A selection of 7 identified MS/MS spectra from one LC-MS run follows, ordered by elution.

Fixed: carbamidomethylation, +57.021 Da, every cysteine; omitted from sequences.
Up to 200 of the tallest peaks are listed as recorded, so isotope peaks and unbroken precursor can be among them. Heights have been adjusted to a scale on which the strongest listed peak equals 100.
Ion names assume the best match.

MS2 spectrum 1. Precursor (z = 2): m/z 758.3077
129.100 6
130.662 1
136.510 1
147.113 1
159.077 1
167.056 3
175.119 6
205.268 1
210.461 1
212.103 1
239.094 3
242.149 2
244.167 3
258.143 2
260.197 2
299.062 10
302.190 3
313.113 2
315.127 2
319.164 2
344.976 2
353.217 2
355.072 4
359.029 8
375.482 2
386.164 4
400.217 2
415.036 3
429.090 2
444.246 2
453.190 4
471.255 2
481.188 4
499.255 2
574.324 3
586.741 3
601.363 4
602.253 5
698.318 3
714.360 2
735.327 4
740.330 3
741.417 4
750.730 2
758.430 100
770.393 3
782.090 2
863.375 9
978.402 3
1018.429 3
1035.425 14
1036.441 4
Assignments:
1035.425 → y(11)
863.375 → y(9)
175.119 → y(1)
453.190 → a(4)
735.327 → y(7)
481.188 → b(4)
586.741 → y(12)++
978.402 → y(10)
Candidate: [-17.0265]-QTMHGDGAMSNGGNR - 90%
Calculated monoisotopic mass: 1514.5991 Da | Backbone bonds with an ion: 6 of 14

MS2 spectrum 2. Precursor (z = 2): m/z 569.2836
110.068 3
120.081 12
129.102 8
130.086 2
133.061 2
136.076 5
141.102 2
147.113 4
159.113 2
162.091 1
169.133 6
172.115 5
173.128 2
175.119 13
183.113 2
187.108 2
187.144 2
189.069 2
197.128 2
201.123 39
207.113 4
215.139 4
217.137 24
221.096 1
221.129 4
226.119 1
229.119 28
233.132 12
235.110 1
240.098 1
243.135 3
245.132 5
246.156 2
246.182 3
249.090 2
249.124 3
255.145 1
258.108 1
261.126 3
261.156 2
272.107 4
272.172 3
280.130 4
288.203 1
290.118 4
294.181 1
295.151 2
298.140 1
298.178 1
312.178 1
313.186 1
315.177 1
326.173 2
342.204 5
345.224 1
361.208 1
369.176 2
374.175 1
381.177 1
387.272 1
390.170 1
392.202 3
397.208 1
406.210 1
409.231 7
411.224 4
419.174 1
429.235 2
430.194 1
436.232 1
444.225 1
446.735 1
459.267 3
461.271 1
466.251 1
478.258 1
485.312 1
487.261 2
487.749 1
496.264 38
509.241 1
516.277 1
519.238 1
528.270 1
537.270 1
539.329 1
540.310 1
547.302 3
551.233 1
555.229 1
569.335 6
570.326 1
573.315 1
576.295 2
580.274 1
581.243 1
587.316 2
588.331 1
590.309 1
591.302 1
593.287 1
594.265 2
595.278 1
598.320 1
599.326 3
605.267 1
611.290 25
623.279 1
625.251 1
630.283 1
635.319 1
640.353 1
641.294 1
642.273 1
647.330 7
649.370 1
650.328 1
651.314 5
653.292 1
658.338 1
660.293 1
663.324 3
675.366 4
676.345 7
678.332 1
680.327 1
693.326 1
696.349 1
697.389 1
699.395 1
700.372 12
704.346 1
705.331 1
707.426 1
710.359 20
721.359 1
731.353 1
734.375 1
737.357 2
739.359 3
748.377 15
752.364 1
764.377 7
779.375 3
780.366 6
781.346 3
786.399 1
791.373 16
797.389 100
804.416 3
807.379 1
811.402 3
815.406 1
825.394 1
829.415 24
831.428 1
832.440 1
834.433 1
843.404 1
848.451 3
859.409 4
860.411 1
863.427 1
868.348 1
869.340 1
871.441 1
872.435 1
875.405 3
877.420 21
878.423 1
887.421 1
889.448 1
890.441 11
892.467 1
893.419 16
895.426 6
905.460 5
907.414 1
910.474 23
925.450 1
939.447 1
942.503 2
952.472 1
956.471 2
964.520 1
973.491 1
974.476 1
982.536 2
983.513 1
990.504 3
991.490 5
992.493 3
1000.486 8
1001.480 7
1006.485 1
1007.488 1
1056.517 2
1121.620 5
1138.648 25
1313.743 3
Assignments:
877.420 → b(8)
120.081 → imm F
129.102 → y(1)-H2O
780.366 → y(7)-H2O
895.426 → y(8)
651.314 → y(6)
147.113 → y(1)
859.409 → b(8)-H2O
215.139 → a(2)
243.135 → b(2)
781.346 → y(7)-NH3
130.086 → y(1)-NH3
587.316 → y(6)-CH4SO
261.156 → y(2)
487.261 → b(4)
580.274 → y(5)
1006.485 → y(9)-H2O
860.411 → b(8)-H2O isotope
509.241 → y(4)
516.277 → y(5)-CH4SO
878.423 → b(8) isotope
1007.488 → y(9)-H2O isotope
Candidate: LEPFAATM[+15.9949]NK - 90%
Calculated monoisotopic mass: 1136.5536 Da | Backbone bonds with an ion: 6 of 9
Likely interfering peptide: M[+15.9949]IETGMNVAR/2 at m/z 569.27, with y(1) 175.119, y(2) 246.156, b(2) 261.126, y(3) 345.224, b(3) 390.170, y(4) 459.267, y(5) 590.309, y(6) 647.330, y(7) 748.377, y(9) 990.504

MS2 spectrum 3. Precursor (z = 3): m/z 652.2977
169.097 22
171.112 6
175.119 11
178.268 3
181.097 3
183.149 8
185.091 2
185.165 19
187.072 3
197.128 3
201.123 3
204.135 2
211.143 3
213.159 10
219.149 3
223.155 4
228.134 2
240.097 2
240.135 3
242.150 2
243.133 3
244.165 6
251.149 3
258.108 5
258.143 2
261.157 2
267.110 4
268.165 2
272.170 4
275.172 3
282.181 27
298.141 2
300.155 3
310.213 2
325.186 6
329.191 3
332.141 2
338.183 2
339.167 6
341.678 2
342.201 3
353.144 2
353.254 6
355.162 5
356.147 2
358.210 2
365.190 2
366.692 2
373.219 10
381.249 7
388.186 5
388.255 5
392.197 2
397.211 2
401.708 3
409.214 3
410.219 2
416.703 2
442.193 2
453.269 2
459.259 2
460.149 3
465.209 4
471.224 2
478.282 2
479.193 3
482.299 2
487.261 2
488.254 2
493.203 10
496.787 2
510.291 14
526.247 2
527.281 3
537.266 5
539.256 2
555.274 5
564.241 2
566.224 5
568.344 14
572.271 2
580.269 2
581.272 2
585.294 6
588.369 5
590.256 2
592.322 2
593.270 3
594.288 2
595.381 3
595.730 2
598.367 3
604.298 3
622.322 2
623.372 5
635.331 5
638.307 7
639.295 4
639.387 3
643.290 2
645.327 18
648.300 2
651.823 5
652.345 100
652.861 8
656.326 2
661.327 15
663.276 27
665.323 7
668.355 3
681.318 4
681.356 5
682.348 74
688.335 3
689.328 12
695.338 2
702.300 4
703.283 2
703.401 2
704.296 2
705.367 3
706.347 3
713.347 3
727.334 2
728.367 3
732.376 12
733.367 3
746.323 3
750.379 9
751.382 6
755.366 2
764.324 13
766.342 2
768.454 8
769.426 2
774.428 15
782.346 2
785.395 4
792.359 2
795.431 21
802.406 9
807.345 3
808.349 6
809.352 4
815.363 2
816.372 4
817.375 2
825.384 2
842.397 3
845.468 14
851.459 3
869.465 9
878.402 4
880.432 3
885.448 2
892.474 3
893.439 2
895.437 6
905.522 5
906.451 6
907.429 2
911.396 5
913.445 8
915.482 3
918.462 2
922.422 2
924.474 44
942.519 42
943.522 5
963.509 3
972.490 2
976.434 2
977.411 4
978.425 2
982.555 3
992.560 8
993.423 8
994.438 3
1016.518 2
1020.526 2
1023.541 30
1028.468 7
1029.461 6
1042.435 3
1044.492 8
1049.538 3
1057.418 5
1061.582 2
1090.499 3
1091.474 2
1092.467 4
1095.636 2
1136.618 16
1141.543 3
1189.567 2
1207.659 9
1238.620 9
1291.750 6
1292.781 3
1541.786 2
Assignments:
663.276 → y(6)
764.324 → y(7)
732.376 → b(7)-H2O
750.379 → b(7)
913.445 → b(8)
1044.492 → b(9)
895.437 → b(8)-H2O
751.382 → b(7) isotope
566.224 → y(5)
911.396 → y(8)
223.155 → a(2)
251.149 → b(2)
479.193 → y(4)
1042.435 → y(9)
746.323 → y(7)-H2O
733.367 → b(7)-NH3
332.141 → y(6)++
366.692 → b(7)-H2O++
365.190 → b(3)
204.135 → y(2)
240.097 → y(4)++
478.282 → b(4)
695.338 → b(12)++
592.322 → b(5)
Candidate: HINLNASYMFTPSCDGK - 90%
Calculated monoisotopic mass: 1953.8713 Da | Backbone bonds with an ion: 12 of 16

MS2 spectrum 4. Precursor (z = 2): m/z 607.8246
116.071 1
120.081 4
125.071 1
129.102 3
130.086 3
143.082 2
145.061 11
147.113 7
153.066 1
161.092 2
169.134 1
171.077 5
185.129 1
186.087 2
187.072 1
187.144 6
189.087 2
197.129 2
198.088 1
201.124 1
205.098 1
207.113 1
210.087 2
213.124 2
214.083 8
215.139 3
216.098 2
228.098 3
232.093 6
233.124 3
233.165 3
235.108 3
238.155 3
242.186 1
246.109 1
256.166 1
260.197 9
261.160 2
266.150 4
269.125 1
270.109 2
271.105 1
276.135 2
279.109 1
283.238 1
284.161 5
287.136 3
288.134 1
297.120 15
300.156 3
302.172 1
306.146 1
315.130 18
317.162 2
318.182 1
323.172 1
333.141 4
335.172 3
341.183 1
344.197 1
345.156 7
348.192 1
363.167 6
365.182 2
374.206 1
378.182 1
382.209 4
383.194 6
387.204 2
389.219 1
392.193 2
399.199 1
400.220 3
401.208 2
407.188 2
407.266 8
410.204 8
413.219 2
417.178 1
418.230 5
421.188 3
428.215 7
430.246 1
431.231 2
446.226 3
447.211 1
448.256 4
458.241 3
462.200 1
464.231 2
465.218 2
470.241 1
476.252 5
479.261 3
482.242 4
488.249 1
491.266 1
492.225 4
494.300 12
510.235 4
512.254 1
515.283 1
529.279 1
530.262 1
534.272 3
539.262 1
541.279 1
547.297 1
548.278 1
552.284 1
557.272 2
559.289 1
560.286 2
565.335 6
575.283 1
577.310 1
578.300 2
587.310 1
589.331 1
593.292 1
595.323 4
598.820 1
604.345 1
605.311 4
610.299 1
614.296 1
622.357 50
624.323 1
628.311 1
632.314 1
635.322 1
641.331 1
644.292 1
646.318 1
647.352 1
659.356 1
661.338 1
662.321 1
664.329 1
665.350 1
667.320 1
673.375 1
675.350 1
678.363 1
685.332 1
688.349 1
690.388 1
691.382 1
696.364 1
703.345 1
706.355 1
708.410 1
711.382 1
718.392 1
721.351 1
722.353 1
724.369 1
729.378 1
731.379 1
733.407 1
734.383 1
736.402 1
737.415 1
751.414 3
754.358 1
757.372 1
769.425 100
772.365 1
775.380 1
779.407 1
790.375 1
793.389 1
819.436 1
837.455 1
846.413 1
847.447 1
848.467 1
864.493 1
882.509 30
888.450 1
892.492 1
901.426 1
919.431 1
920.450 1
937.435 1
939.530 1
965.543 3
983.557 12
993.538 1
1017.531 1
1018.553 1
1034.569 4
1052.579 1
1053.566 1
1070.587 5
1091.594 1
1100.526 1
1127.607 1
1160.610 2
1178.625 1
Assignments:
769.425 → y(7)
622.357 → y(6)
882.509 → y(8)
315.130 → b(4)-H2O
494.300 → y(4)
983.557 → y(9)
145.061 → b(2)
260.197 → y(2)
407.266 → y(3)
214.083 → b(3)-H2O
428.215 → b(5)-H2O
147.113 → y(1)
565.335 → y(5)
187.144 → internal TL-CO
232.093 → b(3)
363.167 → internal FGAS
284.161 → internal STL-H2O
418.230 → a(5)
171.077 → internal ST-H2O
1070.587 → y(10)
120.081 → imm F
333.141 → b(4)
751.414 → y(7)-H2O
233.165 → internal LF-CO
965.543 → y(9)-H2O
129.102 → y(1)-H2O
215.139 → internal TL
228.098 → internal GST-H2O
235.108 → internal SF
446.226 → b(5)
130.086 → y(1)-NH3
261.160 → internal LF
189.087 → internal ST
197.129 → internal TL-H2O
216.098 → internal GAS
161.092 → internal ST-CO
276.135 → internal FGA
1052.579 → y(10)-H2O
575.283 → b(6)-H2O
1127.607 → y(11)
348.192 → internal SFL
318.182 → internal LFG
242.186 → y(2)-H2O
306.146 → internal ASF
205.098 → internal FG
288.134 → internal ASF-H2O
302.172 → internal STL
864.493 → y(8)-H2O
604.345 → y(6)-H2O
207.113 → internal SF-CO
389.219 → internal LFGA
246.109 → internal GST
198.088 → internal GAS-H2O
703.345 → b(8)-H2O
593.292 → b(6)
790.375 → b(9)-H2O
598.820 → precursor-H2O++
1053.566 → y(10)-NH3
937.435 → b(10)-H2O
721.351 → b(8)
Candidate: SGSTLFGASFLK - 99%
Calculated monoisotopic mass: 1213.6343 Da | Backbone bonds with an ion: 11 of 11

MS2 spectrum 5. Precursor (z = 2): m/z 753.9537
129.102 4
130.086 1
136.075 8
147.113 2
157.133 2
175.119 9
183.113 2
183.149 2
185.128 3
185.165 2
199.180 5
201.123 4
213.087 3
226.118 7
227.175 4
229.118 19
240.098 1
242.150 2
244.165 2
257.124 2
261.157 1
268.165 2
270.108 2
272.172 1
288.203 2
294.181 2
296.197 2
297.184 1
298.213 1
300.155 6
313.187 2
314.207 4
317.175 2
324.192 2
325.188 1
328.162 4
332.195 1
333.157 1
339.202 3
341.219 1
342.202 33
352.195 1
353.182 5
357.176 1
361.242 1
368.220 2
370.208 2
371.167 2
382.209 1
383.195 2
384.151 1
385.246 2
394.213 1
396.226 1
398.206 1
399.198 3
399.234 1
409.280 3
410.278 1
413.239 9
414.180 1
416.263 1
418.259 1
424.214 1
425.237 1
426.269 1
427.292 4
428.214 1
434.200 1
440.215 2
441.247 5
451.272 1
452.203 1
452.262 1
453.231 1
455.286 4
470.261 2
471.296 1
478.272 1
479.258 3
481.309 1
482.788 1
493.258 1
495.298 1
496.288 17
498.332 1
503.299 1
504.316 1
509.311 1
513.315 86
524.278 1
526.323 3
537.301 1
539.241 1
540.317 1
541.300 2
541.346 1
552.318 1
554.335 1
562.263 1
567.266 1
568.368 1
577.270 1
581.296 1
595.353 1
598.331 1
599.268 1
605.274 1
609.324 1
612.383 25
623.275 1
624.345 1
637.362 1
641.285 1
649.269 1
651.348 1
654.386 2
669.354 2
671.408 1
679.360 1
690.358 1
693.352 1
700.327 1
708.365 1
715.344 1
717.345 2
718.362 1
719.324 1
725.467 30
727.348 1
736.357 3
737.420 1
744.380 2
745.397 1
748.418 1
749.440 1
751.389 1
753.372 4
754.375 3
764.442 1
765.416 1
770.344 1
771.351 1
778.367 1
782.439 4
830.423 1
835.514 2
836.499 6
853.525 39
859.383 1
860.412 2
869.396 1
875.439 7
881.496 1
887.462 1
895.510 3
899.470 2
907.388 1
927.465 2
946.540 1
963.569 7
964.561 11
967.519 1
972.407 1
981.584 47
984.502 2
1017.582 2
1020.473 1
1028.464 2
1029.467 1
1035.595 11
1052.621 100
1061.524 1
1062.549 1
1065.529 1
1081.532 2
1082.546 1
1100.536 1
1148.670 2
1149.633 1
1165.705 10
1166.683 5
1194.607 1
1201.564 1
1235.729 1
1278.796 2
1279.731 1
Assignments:
1052.621 → y(9)
513.315 → y(4)
981.584 → y(8)
853.525 → y(7)
342.202 → b(3)
725.467 → y(6)
612.383 → y(5)
229.118 → b(2)
496.288 → y(4)-NH3
964.561 → y(8)-NH3
1035.595 → y(9)-NH3
1165.705 → y(10)
413.239 → internal DLIA
175.119 → y(1)
226.118 → internal PQ
836.499 → y(7)-NH3
199.180 → internal LI-CO
441.247 → internal IAQQ
782.439 → b(7)
201.123 → a(2)
455.286 → b(4)
328.162 → internal AQQ
427.292 → a(4)
227.175 → internal LI
314.207 → a(3)
526.323 → b(5)
185.128 → internal IA
339.202 → internal PQI
288.203 → y(2)
257.124 → internal QQ
324.192 → b(3)-H2O
654.386 → b(6)
313.187 → internal IAQ
1278.796 → y(11)
242.150 → internal QL
370.208 → internal QQL
157.133 → internal IA-CO
1148.670 → y(10)-NH3
595.353 → y(5)-NH3
298.213 → internal LIA
765.416 → b(7)-NH3
341.219 → internal QLV
325.188 → internal VPQ
498.332 → a(5)
416.263 → y(3)
637.362 → b(6)-NH3
399.234 → y(3)-NH3
426.269 → internal LIAQ
482.788 → y(8)-NH3++
Candidate: LDLIAQQLVPQIR - 99%
Calculated monoisotopic mass: 1505.8930 Da | Backbone bonds with an ion: 11 of 12

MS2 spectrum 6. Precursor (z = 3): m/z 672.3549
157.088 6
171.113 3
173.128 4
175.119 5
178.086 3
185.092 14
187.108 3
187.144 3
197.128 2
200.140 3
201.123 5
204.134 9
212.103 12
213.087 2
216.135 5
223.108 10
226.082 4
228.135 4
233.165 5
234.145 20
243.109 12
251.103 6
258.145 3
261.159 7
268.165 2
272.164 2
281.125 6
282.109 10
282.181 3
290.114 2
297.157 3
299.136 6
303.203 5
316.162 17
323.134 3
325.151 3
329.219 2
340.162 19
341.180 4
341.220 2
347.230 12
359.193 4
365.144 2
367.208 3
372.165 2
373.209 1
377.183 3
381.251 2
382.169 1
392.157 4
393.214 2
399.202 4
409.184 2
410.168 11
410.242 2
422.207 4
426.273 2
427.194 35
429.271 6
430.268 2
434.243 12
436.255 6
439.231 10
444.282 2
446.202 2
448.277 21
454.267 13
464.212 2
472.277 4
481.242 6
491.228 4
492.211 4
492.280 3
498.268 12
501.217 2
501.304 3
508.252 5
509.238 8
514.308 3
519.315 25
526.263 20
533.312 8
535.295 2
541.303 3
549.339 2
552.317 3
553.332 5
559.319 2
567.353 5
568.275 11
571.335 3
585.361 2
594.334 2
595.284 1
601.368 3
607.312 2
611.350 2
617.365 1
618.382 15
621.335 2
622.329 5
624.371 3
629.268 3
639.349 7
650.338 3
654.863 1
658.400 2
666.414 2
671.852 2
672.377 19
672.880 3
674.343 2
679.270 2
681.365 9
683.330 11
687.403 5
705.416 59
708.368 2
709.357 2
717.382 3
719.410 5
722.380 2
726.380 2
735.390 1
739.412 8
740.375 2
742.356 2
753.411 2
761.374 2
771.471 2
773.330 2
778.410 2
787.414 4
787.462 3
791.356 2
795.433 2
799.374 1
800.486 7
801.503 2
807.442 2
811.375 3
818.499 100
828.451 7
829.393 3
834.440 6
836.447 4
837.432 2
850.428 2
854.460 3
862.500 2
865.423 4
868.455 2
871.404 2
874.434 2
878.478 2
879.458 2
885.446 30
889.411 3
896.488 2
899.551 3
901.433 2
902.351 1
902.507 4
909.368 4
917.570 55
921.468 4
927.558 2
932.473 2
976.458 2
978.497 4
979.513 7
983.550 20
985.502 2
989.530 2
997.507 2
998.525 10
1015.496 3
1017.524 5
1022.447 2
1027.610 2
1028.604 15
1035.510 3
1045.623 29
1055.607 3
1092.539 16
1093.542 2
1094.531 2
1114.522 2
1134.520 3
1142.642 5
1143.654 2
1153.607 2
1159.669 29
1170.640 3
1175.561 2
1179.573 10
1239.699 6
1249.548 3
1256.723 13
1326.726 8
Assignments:
885.446 → y(7)
568.275 → y(4)
998.525 → y(8)
439.231 → y(3)
681.365 → y(5)
175.119 → y(1)
216.135 → a(2)
1017.524 → b(9)
341.180 → y(5)++
422.207 → y(3)-NH3
836.447 → b(8)-H2O
854.460 → b(8)
624.371 → b(6)
837.432 → b(8)-NH3
989.530 → a(9)
753.411 → b(7)
Candidate: DKGPIIETYIGFIETYR - 90%
Calculated monoisotopic mass: 2014.0411 Da | Backbone bonds with an ion: 9 of 16
Likely interfering peptide: YSGGGSDSVVMVGK/2 at m/z 671.82, with y(2) 204.134, b(2) 251.103, y(3) 303.203, b(4) 365.144, y(4) 434.243, y(5) 533.312, y(7) 719.410, y(8) 834.440, y(9) 921.468, y(10) 978.497, y(11) 1035.510, y(12) 1092.539, y(13) 1179.573

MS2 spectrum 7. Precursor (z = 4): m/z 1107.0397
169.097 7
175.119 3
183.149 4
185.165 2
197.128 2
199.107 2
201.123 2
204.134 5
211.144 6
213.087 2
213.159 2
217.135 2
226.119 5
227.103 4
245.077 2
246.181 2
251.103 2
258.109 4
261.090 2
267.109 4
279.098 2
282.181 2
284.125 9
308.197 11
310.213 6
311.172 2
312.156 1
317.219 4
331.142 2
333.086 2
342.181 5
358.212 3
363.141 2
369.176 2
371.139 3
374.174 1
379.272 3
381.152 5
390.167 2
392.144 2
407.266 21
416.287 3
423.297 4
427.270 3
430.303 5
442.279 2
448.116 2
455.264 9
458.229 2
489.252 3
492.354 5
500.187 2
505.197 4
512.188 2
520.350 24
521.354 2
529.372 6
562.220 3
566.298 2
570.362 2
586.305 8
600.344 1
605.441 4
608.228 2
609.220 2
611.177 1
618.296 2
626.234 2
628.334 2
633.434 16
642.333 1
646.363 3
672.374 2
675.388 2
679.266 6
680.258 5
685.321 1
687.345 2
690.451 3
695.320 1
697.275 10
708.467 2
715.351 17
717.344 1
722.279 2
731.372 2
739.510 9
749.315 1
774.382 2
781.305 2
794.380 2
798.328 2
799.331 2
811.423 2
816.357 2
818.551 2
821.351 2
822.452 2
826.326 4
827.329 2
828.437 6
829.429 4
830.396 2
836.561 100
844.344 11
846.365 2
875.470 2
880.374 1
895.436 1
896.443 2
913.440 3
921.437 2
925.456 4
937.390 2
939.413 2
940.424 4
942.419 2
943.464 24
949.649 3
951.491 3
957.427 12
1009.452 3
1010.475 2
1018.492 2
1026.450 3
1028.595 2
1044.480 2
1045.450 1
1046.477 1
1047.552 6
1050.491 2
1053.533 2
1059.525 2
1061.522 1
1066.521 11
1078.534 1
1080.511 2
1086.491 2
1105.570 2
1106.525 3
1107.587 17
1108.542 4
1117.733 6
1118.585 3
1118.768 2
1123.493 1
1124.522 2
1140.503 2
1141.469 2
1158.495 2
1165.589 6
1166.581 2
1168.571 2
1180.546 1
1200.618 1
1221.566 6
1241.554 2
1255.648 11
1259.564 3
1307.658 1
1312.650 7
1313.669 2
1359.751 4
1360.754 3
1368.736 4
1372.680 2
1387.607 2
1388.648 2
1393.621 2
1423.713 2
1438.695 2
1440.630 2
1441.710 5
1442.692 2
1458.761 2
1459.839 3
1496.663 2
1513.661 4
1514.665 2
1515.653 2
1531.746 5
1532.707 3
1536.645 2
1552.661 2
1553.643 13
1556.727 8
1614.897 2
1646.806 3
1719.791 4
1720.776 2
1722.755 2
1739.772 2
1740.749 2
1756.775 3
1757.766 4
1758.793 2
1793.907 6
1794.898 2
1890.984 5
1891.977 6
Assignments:
836.561 → y(8)
520.350 → internal PPIVL
407.266 → internal PPIV
715.351 → internal PPFLME
633.434 → internal PPIVLI
957.427 → b(8)
844.344 → b(7)
308.197 → internal IPP
697.275 → b(6)
739.510 → y(7)
455.264 → internal PPFL
284.125 → internal DPA
586.305 → internal PPFLM
1117.733 → y(11)
310.213 → internal PIV
529.372 → y(5)
679.266 → b(6)-H2O
342.181 → internal PPF
430.303 → y(4)
204.134 → y(2)
381.152 → b(3)
1513.661 → b(14)-H2O
317.219 → y(3)
826.326 → b(7)-H2O
267.109 → b(2)
423.297 → internal PIVL
1757.766 → b(16) isotope
949.649 → y(9)
1259.564 → b(11)
489.252 → internal PFLM
1026.450 → b(9)-H2O
358.212 → internal PFL
1756.775 → b(16)
282.181 → internal PAI
608.228 → b(5)-H2O
1158.495 → b(10)
827.329 → b(7)-H2O isotope
618.296 → internal PFLME
626.234 → b(5)
939.413 → b(8)-H2O
363.141 → b(3)-H2O
1514.665 → b(14)-H2O isotope
333.086 → internal GCD
1387.607 → b(12)
521.354 → internal PPIVL isotope
1141.469 → b(10)-NH3
512.188 → b(4)
1140.503 → b(10)-H2O
374.174 → internal LME
Candidate: EHNMNAFLSNTQGSPQPPFLMEIDYNGCDPAIPPIVLIGK - 90%
Calculated monoisotopic mass: 4424.1280 Da | Backbone bonds with an ion: 19 of 39

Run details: Digestion protease: trypsin. Instrument of acquisition: Orbitrap Fusion Lumos.